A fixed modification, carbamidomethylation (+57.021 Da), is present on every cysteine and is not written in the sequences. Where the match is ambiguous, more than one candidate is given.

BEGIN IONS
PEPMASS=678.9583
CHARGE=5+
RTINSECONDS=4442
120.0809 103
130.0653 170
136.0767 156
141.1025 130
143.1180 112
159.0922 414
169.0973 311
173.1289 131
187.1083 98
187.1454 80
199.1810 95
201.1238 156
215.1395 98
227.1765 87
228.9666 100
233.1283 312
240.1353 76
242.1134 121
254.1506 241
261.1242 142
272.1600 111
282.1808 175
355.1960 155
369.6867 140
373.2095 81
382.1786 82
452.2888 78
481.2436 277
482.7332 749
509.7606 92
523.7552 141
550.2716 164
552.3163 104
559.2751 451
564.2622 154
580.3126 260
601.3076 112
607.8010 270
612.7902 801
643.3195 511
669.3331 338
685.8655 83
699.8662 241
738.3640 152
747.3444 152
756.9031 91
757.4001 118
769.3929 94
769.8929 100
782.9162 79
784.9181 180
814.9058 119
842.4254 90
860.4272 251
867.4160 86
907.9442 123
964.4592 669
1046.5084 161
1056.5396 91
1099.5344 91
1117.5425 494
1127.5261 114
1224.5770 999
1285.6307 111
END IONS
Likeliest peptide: no peptide assigned
Neutral mass: 3389.755 Da

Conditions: Experimental condition: organism: Metallosphaera javensis; material: whole cells; treatment: none (host monoculture). The digest was prepared with trypsin. The fragmentation method was HCD, and the measurements were made on Orbitrap Exploris 480.